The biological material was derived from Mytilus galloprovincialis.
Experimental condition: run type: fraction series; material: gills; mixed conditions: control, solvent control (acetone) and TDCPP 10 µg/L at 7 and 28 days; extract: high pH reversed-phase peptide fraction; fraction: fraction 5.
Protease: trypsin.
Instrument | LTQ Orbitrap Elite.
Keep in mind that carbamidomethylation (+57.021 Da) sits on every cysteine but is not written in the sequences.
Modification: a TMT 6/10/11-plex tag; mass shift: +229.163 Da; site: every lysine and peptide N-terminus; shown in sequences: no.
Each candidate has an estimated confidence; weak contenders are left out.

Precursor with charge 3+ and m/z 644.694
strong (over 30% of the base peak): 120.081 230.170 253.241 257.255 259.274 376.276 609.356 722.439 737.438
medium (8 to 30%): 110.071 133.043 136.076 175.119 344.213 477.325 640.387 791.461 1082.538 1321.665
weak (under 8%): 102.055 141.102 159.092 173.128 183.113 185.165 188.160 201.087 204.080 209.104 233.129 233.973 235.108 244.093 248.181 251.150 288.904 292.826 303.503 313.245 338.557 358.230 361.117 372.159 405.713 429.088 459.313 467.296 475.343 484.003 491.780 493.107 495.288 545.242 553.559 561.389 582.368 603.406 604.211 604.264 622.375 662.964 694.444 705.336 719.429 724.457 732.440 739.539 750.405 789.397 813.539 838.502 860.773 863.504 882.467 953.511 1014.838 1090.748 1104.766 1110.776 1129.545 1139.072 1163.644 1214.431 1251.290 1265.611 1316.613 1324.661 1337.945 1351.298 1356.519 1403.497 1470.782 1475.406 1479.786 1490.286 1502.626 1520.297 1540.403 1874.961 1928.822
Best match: NPPALCAELPYTK - 0.99
Modified residues: only the fixed ones
Calculated mass: 1931.0592 Da
Matched intensity: 33%
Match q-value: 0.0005
Organism: Mytilus galloprovincialis
Observed mass: 1931.060 Da
Order not fixed by the main ion series: P2-A4, E8-L9
Matched peaks: 102.055 = Imm-E; 133.043 = Imm-C(cam); 136.076 = Imm-Y; 230.170 = tag ion; 344.213 = b1; 361.117 = int. CAE; 376.276 = y1; 459.313 = y2-18; 477.325 = y2; 609.356 = b4; 622.375 = y3-18; 640.387 = y3; 694.444 = a5; 719.429 = y4-18; 722.439 = b5; 737.438 = y4; 882.467 = b6; 953.511 = b7